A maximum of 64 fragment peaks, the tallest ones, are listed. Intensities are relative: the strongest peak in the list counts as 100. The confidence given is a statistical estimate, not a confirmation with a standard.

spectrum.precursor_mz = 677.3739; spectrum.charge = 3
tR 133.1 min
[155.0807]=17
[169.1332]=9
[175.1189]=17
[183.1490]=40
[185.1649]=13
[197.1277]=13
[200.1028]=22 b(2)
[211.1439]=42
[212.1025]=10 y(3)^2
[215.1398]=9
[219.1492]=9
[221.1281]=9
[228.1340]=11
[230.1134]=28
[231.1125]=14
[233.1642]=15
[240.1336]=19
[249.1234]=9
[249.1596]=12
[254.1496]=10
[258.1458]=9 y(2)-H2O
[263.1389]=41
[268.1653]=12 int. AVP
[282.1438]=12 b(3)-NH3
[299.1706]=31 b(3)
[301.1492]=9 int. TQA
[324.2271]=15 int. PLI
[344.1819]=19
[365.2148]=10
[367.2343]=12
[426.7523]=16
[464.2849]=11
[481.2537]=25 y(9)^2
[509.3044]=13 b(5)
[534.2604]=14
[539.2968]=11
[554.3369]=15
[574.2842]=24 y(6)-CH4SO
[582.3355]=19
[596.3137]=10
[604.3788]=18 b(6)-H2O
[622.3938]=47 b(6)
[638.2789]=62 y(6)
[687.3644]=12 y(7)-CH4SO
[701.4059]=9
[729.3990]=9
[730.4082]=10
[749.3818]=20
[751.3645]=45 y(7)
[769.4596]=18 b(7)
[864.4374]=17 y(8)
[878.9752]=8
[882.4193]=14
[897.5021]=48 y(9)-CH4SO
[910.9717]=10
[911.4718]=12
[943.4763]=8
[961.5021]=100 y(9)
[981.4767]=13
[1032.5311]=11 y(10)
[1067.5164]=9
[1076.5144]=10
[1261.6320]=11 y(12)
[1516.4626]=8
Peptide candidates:
- QAVPLIFTQAPLIGTGM[+15.9949]EK [very high, 99%]
Mods: oxidation on M17
Formula: C92H152N22O27S
Calculated mass: 2029.0918 Da
Precursor error: +4.0 ppm
Intensity explained: 48%
Bonds covered: 11 of 18
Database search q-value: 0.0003
Taxon: Aquifex aeolicus
Order not fixed by the main ion series: Q1-A2, P4-L5, T8-Q9, G14-G16, M17-K19

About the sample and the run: The analysed material came from Aquifex aeolicus. The sample: strain: VF5; material: cells; medium: SME mineral medium with H2/CO2 and thiosulfate; time: late exponential phase; extract: soluble fraction. Digestion: trypsin. Acquisition: HCD on Q Exactive.